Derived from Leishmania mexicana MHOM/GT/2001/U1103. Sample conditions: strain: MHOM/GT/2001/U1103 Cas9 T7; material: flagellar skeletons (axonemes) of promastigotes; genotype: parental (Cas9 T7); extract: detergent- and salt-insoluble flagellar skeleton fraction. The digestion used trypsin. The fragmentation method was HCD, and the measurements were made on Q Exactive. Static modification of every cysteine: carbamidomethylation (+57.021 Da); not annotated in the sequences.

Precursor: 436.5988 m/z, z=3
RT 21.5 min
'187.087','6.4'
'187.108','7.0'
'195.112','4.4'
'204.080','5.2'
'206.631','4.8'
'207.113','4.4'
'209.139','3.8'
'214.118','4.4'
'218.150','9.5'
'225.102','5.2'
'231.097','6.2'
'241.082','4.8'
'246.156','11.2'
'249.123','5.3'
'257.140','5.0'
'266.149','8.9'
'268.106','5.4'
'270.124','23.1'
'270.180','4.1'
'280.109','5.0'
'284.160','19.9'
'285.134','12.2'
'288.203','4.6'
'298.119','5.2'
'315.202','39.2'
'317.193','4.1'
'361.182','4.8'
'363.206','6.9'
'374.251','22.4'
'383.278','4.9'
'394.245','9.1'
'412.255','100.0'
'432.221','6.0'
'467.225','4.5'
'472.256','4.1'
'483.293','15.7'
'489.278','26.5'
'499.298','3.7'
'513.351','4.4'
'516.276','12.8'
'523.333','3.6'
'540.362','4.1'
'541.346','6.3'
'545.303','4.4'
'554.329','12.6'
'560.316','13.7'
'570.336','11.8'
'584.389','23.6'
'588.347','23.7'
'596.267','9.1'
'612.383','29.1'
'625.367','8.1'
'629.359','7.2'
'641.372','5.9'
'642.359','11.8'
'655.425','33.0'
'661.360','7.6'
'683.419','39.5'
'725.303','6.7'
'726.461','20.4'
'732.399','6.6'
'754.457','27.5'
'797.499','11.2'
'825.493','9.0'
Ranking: {"LLRGTAAAAAPPAK": "very strong"}
Elemental formula: C58H102N18O16
Theoretical neutral mass: 1306.7721 Da
Matched intensity: 54%
Bond coverage: 9 of 13
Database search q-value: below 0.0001
Protein match: Dynein heavy chain (LMXM_28_2880, E9B0B0)
Protein's organism: Leishmania mexicana
Order not fixed by the main ion series: L1-R3, G4-T5, A13-K14
Peaks accounted for: y2 (218.150); y3 (315.202); y4 (412.255); y4++ (206.631); y5 (483.293); y6 (554.329); y7 (625.367); b3 (383.278); b5 (541.346); b6 (612.383); b7 (683.419); b8 (754.457); b9 (825.493); y4-H2O (394.245); b5-H2O (523.333); a5 (513.351); a6 (584.389); a7 (655.425); a8 (726.461); a9 (797.499); internal AAA (214.118); internal APP (266.149)
Apparently also in the isolation window: EWEEATADARK (3+), giving y3 (374.251); y4 (489.278); y5 (560.316); y6 (661.360); y7 (732.399)